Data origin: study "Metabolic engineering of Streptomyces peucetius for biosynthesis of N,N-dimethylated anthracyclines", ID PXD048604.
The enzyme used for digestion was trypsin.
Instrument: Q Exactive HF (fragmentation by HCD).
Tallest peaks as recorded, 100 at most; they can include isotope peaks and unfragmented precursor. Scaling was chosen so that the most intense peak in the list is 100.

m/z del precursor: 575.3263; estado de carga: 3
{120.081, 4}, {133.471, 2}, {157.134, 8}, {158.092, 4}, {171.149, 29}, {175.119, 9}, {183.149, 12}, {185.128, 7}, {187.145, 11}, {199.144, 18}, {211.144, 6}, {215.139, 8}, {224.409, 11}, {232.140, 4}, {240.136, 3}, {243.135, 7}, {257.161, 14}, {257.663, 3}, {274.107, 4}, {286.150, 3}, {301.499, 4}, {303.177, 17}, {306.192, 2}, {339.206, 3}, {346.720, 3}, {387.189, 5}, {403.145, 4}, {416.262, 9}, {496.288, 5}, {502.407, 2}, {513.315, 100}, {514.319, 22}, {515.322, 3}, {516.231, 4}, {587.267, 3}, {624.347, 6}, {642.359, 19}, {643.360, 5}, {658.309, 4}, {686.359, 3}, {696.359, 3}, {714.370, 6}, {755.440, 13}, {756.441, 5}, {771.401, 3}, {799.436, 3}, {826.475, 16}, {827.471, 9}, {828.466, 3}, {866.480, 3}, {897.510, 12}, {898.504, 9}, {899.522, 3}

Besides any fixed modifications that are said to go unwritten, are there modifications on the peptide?
No.

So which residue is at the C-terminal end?
R = arginine.

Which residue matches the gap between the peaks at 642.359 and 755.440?
The difference is 113.081, which corresponds to leucine or isoleucine (L/I), residue mass 113.084.

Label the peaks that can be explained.
175.119 y1 +R, 232.140 y2 +G, 303.177 y3 +A, 416.262 y4 +I, 513.315 y5 +P, 257.161 y5++, 642.359 y6 +E, 755.440 y7 +L, 826.475 y8 +A, 897.510 y9 +A, 199.144 b2 +VV, 714.370 b7, 158.092 y1-NH3, 286.150 y3-NH3, 496.288 y5-NH3, 624.347 y6-H2O, 696.359 b7-H2O, 171.149 a2, 157.134 LA-CO internal, 183.149 PI-CO internal, 185.128 LA internal, 187.145 LT-CO internal, 211.144 PI internal, 215.139 LT internal, 243.135 EL internal, 387.189 LTGD internal, 403.145 TGDE internal, 257.663 y5++ M+1, 514.319 y5 M+1, 515.322 y5 M+2, 643.360 y6 M+1, 756.441 y7 M+1, 827.471 y8 M+1

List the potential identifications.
{"VVLTGDELAALEPIAGR": "99%"}